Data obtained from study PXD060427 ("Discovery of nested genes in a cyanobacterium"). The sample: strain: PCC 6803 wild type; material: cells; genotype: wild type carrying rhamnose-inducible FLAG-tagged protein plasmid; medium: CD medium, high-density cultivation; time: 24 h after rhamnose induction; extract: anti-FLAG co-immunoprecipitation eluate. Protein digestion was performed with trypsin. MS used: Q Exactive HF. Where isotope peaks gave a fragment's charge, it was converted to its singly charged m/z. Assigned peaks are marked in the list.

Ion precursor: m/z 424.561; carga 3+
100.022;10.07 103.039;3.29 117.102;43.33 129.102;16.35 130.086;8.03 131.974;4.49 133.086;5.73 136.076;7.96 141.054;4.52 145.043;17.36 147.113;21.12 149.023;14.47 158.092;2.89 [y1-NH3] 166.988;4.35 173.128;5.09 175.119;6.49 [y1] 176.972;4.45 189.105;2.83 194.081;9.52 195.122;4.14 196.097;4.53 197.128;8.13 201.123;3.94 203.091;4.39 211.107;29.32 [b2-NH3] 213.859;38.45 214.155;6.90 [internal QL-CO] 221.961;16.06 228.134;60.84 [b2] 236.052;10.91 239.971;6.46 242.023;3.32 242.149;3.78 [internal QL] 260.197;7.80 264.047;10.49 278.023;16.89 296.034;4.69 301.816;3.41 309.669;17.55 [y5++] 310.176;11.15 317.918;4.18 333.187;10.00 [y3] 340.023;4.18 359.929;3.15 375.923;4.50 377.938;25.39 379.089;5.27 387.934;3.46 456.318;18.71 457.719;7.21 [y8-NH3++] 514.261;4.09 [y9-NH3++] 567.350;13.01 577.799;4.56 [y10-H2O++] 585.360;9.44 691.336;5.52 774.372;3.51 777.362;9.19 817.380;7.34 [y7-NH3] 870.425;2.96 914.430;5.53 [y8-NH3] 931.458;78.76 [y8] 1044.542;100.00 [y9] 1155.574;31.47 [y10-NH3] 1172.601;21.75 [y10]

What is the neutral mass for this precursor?
First m/z − 1.00728, then × 3: 1270.661 Da.

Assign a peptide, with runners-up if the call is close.
VQLPTDRETGR
Probability: 99%